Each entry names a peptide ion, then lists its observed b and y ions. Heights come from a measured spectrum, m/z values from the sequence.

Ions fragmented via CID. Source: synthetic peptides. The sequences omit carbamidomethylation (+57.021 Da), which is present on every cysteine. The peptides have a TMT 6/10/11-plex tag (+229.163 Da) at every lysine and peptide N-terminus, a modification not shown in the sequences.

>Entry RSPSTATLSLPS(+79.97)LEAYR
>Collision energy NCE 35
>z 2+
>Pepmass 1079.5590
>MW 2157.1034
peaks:
386.271, 13% (b_1); 409.219, 18% (y_3); 473.303, 16% (b_2); 522.306, 14% (b_8++); 538.262, 14% (y_4); 558.260, 5% (y_9++); 565.822, 2% (b_9++); 570.356, 11% (b_3); 622.364, 5% (b_10++); 651.346, 22% (y_5)
657.388, 8% (b_4); 751.369, 9% (y_13++); 754.390, 5% (b_12++); 758.436, 3% (b_5); 810.932, 7% (b_13++); 818.344, 44% (y_6); 829.473, 56% (b_6); 843.411, 9% (y_15++); 875.453, 40% (b_14++); 886.927, 14% (y_16++)
910.971, 4% (b_15++); 915.397, 36% (y_7); 930.521, 20% (b_7); 992.503, 33% (b_16++); 1028.481, 24% (y_8); 1043.605, 54% (b_8); 1115.513, 22% (y_9); 1130.637, 19% (b_9); 1228.597, 13% (y_10); 1243.721, 100% (b_10)
1329.645, 33% (y_11); 1340.774, 4% (b_11); 1400.682, 6% (y_12); 1501.730, 3% (y_13); 1507.772, 5% (b_12); 1588.762, 9% (y_14); 1620.856, 7% (b_13); 1685.815, 9% (y_15); 1749.899, 15% (b_14); 1772.847, 7% (y_16)
1820.936, 3% (b_15); 1983.999, 25% (b_16)
$$$$

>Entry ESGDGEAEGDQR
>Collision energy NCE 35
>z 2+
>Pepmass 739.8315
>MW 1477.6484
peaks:
303.178, 56% (y_2); 359.213, 5% (b_1); 418.204, 2% (y_3); 446.245, 3% (b_2); 475.226, 9% (y_4); 503.266, 2% (b_3); 604.269, 1% (y_5); 618.293, 53% (b_4); 675.315, 13% (b_5); 804.348, 15% (y_7)
861.370, 43% (y_8); 875.394, 7% (b_7); 976.397, 2% (y_9); 1004.437, 20% (b_8); 1033.418, 3% (y_10); 1061.458, 1% (b_9); 1120.450, 6% (y_11); 1176.485, 100% (b_10); 1304.544, 4% (b_11)
$$$$

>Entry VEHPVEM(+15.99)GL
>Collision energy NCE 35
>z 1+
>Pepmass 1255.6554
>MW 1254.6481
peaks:
458.281, 23% (b_2); 564.270, 1% (y_5); 595.340, 100% (b_3); 661.323, 25% (y_6); 692.393, 6% (b_4); 791.461, 42% (b_5); 798.381, 19% (y_7); 920.504, 86% (b_6); 927.424, 11% (y_8); 1067.539, 34% (b_7)
1124.561, 17% (b_8)
$$$$

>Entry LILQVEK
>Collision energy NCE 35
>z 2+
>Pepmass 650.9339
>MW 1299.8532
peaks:
343.254, 71% (b_1); 376.276, 42% (y_1); 456.338, 74% (b_2); 505.318, 45% (y_2); 569.422, 57% (b_3); 604.387, 54% (y_3); 697.481, 53% (b_4); 732.445, 51% (y_4); 796.549, 35% (b_5); 845.529, 100% (y_5)
925.592, 36% (b_6); 958.613, 75% (y_6)
$$$$

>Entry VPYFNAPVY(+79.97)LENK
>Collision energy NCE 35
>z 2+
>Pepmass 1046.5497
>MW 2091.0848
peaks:
329.239, 37% (b_1); 376.276, 97% (y_1); 426.291, 2% (b_2); 490.319, 25% (y_2); 586.302, 4% (y_7++); 589.355, 41% (b_3); 619.361, 17% (y_3); 621.820, 9% (y_8++); 678.842, 3% (y_9++); 732.445, 11% (y_4)
736.423, 20% (b_4); 752.376, 9% (y_10++); 833.908, 8% (y_11++); 850.466, 32% (b_5); 882.434, 60% (y_12++); 921.503, 48% (b_6); 975.475, 42% (y_5); 1018.556, 100% (b_7); 1074.543, 18% (y_6); 1117.624, 11% (b_8)
1171.596, 87% (y_7); 1242.633, 32% (y_8); 1356.676, 26% (y_9); 1360.654, 6% (b_9); 1473.738, 4% (b_10); 1503.745, 18% (y_10); 1602.781, 10% (b_11); 1666.808, 17% (y_11); 1716.824, 17% (b_12); 1763.861, 72% (y_12)
$$$$

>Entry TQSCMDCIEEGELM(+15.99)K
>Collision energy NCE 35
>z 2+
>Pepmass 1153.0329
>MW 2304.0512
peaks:
459.276, 20% (b_2); 822.459, 20% (y_5); 951.502, 20% (y_6); 952.407, 100% (b_6); 1080.544, 10% (y_7); 1112.437, 100% (b_7); 1225.521, 20% (b_8); 1353.659, 40% (y_9); 1354.564, 40% (b_9); 1483.606, 30% (b_10)
1669.671, 20% (b_12); 1782.755, 20% (b_13)
$$$$

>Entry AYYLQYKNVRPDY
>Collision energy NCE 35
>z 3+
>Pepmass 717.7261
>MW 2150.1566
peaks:
301.207, 29% (b_1); 394.161, 29% (y_3); 464.271, 14% (b_2); 550.262, 14% (y_4); 627.334, 57% (b_3); 642.351, 29% (y_8++); 694.903, 43% (b_7++); 740.418, 29% (b_4); 751.924, 100% (b_8++); 762.922, 14% (y_10++)
763.373, 29% (y_6); 801.458, 100% (b_9++); 844.454, 43% (y_11++); 868.477, 29% (b_5); 879.509, 43% (b_10++); 925.986, 43% (y_12++)
$$$$

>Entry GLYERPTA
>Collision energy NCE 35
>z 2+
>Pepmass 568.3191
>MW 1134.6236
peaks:
191.103, 2% (y_2); 287.192, 8% (b_1); 288.155, 15% (y_3); 400.276, 25% (b_2); 424.745, 100% (b_5++); 444.257, 25% (y_4); 473.271, 5% (b_6++); 523.795, 20% (b_7++); 563.339, 5% (b_3); 573.299, 2% (y_5)
692.382, 47% (b_4); 736.362, 14% (y_6); 848.483, 8% (b_5); 849.446, 10% (y_7)
$$$$

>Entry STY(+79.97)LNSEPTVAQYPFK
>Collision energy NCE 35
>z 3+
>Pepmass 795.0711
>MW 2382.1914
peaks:
310.702, 1% (y_3++); 376.276, 17% (y_1); 392.234, 6% (y_4++); 456.263, 3% (y_5++); 491.782, 3% (y_6++); 523.344, 4% (y_2); 541.316, 3% (y_7++); 591.840, 4% (y_8++); 620.397, 100% (y_3); 640.366, 35% (y_9++)
661.280, 4% (b_3); 704.887, 4% (y_10++); 748.403, 4% (y_11++); 774.364, 20% (b_4); 783.460, 35% (y_4); 805.425, 3% (y_12++); 861.967, 3% (y_13++); 888.407, 6% (b_5); 911.519, 9% (y_5); 975.439, 1% (b_6)
982.556, 14% (y_6); 983.482, 9% (y_14++); 1034.005, 1% (y_15++); 1104.481, 33% (b_7); 1401.650, 3% (b_10); 1472.687, 1% (b_11)
$$$$

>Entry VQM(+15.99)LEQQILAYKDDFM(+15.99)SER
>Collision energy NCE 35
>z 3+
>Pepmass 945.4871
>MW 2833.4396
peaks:
685.297, 60% (y_5); 800.324, 60% (y_6); 960.555, 20% (b_12++); 1018.069, 80% (b_13++); 1075.582, 100% (b_14++); 1330.671, 20% (b_18++)
$$$$

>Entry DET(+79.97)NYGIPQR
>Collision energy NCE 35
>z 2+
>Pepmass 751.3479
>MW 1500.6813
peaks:
285.672, 2% (y_5++); 303.178, 1% (y_2); 345.197, 36% (b_1); 367.203, 1% (y_6++); 400.230, 100% (y_3); 474.240, 13% (b_2); 513.314, 16% (y_4); 514.732, 3% (y_8++); 570.336, 41% (y_5); 579.253, 2% (y_9++)
655.254, 6% (b_3); 733.399, 48% (y_6); 769.297, 4% (b_4); 847.442, 84% (y_7); 932.360, 20% (b_5); 989.381, 14% (b_6); 1028.456, 4% (y_8); 1102.466, 100% (b_7); 1157.499, 13% (y_9); 1327.577, 6% (b_9)
$$$$

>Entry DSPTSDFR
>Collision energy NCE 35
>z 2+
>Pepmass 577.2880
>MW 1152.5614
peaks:
175.119, 2% (y_1); 262.627, 1% (y_4++); 322.187, 72% (y_2); 345.197, 5% (b_1); 432.229, 3% (b_2); 524.246, 7% (y_4); 529.282, 1% (b_3); 717.362, 1% (b_5); 722.347, 2% (y_6); 809.379, 5% (y_7)
832.389, 100% (b_6); 979.457, 2% (b_7)
$$$$